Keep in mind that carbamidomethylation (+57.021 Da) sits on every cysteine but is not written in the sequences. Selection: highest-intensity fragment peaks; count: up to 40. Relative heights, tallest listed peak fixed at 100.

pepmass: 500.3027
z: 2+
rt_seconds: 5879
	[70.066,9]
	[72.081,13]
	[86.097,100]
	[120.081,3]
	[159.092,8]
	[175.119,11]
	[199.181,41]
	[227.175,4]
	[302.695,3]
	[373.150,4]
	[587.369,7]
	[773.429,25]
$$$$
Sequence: LIGEWLLR - 90%
Modifications: none; Elemental formula: C48H78N12O11; Error: -0.5 ppm; Cleavages seen: 3 of 7; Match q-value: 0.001; Residues the ladder does not order: G3-E4, W5-L7
Peak assignments:
mz,ion
86.097,imm. L/I
159.092,imm. W
175.119,y_1
199.181,a_2
227.175,b_2
373.150,internal-GEW
587.369,y_4
773.429,y_6

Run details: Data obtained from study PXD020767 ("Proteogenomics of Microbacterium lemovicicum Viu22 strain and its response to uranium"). The sample comes from Microbacterium sp. LEw-1055. Sample details: strain: Viu22. Proteolytic enzyme: trypsin. The experiment used Q Exactive HF as its mass spectrometer.